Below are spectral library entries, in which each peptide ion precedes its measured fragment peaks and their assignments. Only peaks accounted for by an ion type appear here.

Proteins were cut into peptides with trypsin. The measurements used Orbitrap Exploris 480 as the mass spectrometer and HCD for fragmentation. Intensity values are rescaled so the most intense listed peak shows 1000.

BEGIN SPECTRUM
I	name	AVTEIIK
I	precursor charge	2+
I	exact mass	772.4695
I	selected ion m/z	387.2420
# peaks
  102.055,63 <imm(E)>
  129.102,243 <y1-H2O>
  130.086,116 <y1-NH3>
  143.118,1000 <a2>
  147.113,253 <y1>
  171.113,249 <b2>
  242.186,21 <y2-H2O>
  254.149,22 <b3-H2O>
  260.197,173 <y2>
  344.182,220 <internal TEI>
  373.280,73 <y3>
  378.235,34 <p-H2O(2+)>
  457.264,34 <internal TEII>
  502.326,53 <y4>
  603.371,780 <y5>
  702.436,96 <y6>
END SPECTRUM
Match probability: 98%

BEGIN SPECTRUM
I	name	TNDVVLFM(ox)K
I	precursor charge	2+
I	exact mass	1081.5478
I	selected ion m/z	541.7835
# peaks
  120.080,917 <imm(F)>
  129.102,491 <y1-H2O>
  130.086,144 <y1-NH3>
  147.113,288 <y1>
  188.102,119 <a2>
  199.071,192 <b2-NH3>
  216.097,550 <b2>
  294.147,340 <y2>
  314.097,227 <b3-NH3>
  314.169,269 <internal DVV>
  331.124,865 <b3>
  377.220,141 <y3-CH4SO>
  402.199,154 <a4>
  413.167,175 <b4-NH3>
  430.194,216 <b4>
  441.215,523 <y3>
  482.256,236 <y8-H2O(2+)>
  490.301,210 <y4-CH4SO>
  554.299,744 <y4>
  589.371,405 <y5-CH4SO>
  653.367,1000 <y5>
  688.441,137 <y6-CH4SO>
  752.436,360 <y6>
  803.464,418 <y7-CH4SO>
  867.463,514 <y7>
END SPECTRUM
Match probability: 99%

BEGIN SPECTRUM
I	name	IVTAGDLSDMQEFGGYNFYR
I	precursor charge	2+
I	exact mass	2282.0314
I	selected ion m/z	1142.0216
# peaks
  145.097,65 <internal TA-CO>
  173.092,154 <internal TA>
  175.119,299 <y1>
  183.113,33 <internal VT-H2O>
  185.164,601 <a2>
  201.122,104 <internal VT>
  213.159,591 <b2>
  230.113,73 <internal TAG>
  244.092,78 <internal AGD>
  286.139,35 <internal GDL>
  296.197,239 <b3-H2O>
  314.207,356 <b3>
  329.182,101 <internal VTAG>
  338.182,257 <y2>
  345.139,449 <internal TAGD>
  367.233,203 <b4-H2O>
  385.246,78 <b4>
  414.269,60 <a5>
  442.266,72 <b5>
  485.248,200 <y3>
  529.295,51 <a6>
  539.283,167 <b6-H2O>
  557.293,344 <b6>
  599.292,363 <y4>
  652.368,113 <b7-H2O>
  670.377,161 <b7>
  739.397,76 <b8-H2O>
  757.416,53 <b8>
  762.352,151 <y5>
  819.377,296 <y6>
  854.424,61 <b9-H2O>
  859.364,35 <y7-NH3>
  872.429,131 <b9>
  876.398,1000 <y7>
  985.460,42 <b10-H2O>
  1023.466,817 <y8>
  1131.537,49 <b11>
  1152.509,702 <y9>
  1260.572,60 <b12>
  1262.565,37 <y10-H2O>
  1263.542,89 <y10-NH3>
  1280.568,579 <y10>
  1411.610,452 <y11>
  1509.616,52 <y12-NH3>
  1526.635,518 <y12>
  1613.671,969 <y13>
  1726.765,282 <y14>
  1841.781,153 <y15>
  1898.799,355 <y16>
  1969.842,117 <y17>
END SPECTRUM
Match probability: 99%